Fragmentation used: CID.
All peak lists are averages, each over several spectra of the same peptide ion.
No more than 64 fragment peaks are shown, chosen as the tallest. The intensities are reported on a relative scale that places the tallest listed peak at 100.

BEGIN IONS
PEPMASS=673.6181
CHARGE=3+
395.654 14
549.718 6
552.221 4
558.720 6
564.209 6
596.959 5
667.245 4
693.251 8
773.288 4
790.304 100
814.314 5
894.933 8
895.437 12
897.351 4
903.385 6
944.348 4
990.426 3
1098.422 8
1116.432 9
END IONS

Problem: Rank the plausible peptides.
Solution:
  ATSYEDFTNSLPENDC[Carbamidomethyl]R - almost certain, 99%

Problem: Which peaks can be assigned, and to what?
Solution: y6^2+ 395.654 | b5 552.221 | y4 564.209 | b6 667.245 | y5 693.251 | y6 790.304 | b7 814.314 | b8-H2O 897.351 | y7 903.385 | b10-H2O 1098.422 | b10 1116.432